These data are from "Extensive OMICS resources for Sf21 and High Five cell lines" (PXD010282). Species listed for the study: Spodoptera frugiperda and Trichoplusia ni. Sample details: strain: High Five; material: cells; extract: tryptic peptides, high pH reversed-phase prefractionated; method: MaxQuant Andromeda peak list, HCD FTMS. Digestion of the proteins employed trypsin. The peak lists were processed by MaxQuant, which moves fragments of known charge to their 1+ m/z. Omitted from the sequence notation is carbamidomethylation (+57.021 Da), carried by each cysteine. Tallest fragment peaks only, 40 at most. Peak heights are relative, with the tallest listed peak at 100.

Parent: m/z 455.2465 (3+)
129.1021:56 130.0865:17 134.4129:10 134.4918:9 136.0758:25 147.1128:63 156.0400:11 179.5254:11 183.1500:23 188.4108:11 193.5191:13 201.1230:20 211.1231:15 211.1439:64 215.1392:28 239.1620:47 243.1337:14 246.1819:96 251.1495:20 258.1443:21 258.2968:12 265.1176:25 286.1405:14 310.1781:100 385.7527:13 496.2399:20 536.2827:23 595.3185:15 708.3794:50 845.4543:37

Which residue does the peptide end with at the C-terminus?
K, lysine.

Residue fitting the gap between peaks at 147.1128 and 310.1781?
With a residue mass of 163.0633, tyrosine (Y) matches the gap of 163.0653.

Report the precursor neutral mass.
Mass (neutral) 1362.718 Da, computed as (m/z − 1.00728) × 3.

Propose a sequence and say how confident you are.
1) IEYIHLVADYK | 0.99

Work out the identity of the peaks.
147.1128 = y1 | 310.1781 = y2 | 496.2399 = y4 | 595.3185 = y5 | 708.3794 = y6 | 845.4543 = y7 | 243.1337 = b2 | 129.1021 = y1-H2O | 130.0865 = y1-NH3 | 215.1392 = a2 | 251.1495 = IH internal | 286.1405 = VAD internal | 136.0758 = imm(Y)

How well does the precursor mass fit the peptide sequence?
Theoretical m/z = 455.2467, thus error = -0.5 ppm.

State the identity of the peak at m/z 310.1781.
m/z 310.1781, ion y2, the last 2 residues (YK), charge 1+.

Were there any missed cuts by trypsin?
None present.

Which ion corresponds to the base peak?
The ion y2 gives the peak at m/z 310.1781; it corresponds to the last 2 residues (YK), charge 1+.